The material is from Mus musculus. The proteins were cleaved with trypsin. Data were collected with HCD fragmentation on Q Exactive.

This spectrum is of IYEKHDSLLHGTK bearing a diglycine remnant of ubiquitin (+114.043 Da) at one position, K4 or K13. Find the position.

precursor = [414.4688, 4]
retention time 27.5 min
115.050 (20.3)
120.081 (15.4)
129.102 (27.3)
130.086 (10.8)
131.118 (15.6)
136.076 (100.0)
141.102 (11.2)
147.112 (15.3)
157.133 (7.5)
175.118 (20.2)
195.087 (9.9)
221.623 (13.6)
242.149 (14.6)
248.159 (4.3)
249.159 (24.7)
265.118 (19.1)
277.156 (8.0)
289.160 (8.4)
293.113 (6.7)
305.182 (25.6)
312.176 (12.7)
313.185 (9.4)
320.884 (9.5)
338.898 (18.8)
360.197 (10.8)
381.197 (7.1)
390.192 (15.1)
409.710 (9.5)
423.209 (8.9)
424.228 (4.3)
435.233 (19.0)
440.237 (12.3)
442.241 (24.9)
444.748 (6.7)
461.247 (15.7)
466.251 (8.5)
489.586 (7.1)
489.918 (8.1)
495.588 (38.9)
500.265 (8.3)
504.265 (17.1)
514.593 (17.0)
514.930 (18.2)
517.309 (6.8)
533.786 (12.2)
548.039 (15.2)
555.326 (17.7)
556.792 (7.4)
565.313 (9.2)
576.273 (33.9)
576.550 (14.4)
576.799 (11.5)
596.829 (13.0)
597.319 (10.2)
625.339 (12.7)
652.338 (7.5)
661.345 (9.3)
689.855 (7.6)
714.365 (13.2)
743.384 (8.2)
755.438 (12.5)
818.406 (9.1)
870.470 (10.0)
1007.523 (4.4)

The site of modification is K4; the peptide is IYEK[GG]HDSLLHGTK. Ion evidence (y3 at 305.182, y4 at 442.241 and y5 at 555.326) fits K4, not K13.

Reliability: 0.99
Matched peaks:
mz,ion
147.112,y1
248.159,y2
305.182,y3
442.241,y4
221.623,y4^2
555.326,y5
755.438,y7
870.470,y8
1007.523,y9
504.265,y9^2
625.339,y10^2
689.855,y11^2
514.593,y12^3
277.156,b2
129.102,y1-18
130.086,y1-17
424.228,y4-18
249.159,a2
136.076,imm Y
514.930,y12^3 isotope